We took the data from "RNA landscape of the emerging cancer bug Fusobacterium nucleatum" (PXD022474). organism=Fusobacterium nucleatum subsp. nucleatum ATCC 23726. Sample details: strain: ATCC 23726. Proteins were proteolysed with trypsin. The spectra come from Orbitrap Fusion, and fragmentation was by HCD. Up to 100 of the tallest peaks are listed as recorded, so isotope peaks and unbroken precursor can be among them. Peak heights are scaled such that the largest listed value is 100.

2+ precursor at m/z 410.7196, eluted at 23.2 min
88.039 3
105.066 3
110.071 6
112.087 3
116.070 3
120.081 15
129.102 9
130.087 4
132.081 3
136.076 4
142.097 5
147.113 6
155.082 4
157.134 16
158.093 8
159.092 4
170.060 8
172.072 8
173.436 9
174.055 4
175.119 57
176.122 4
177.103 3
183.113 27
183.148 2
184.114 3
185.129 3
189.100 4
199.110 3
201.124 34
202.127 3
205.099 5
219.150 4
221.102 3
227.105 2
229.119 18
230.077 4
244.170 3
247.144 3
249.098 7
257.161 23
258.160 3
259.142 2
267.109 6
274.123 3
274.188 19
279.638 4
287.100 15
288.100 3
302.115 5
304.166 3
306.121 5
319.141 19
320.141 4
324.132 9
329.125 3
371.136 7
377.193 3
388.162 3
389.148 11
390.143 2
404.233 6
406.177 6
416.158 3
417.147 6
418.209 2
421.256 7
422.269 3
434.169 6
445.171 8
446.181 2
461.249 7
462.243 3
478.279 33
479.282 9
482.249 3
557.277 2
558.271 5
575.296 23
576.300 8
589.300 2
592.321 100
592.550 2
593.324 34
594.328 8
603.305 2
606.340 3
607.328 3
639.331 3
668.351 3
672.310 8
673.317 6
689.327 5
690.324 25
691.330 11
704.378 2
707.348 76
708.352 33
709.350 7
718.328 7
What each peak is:
  175.12 y1 +R
  274.19 y2 +V
  421.26 y3 +F
  478.28 y4 +G
  592.32 y5 +N
  707.35 y6 +D
  229.12 b2 +LD
  158.09 y1-17
  257.16 y2-17
  404.23 y3-17
  461.25 y4-17
  575.30 y5-17
  690.32 y6-17
  201.12 a2
  172.07 int(NG)
  177.10 int(GF-28)
  205.10 int(GF)
  219.15 int(FV-28)
  230.08 int(DN)
  247.14 int(FV)
  287.10 int(DNG)
  304.17 int(GFV)
  319.14 int(NGF)
  418.21 int(NGFV)
  434.17 int(DNGF)
  88.04 imm(D)
  112.09 imm(R-17)
  120.08 imm(F)
  176.12 y1 iso1
  202.13 a2 iso1
  288.10 int(DNG) iso1
  479.28 y4 iso1
  576.30 y5-17 iso1
  593.32 y5 iso1
  594.33 y5 iso2
  691.33 y6-17 iso1
  708.35 y6 iso1
  709.35 y6 iso2
Plausible peptides: {"LDNGFVR": "99%"}
Modified residues: none
Explained intensity: 68%
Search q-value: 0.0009
Protein match: YARHG domain-containing protein (HMPREF0397_1238, D5RDF3)
Measured neutral mass: 819.425 Da
Stretches of unproven order: none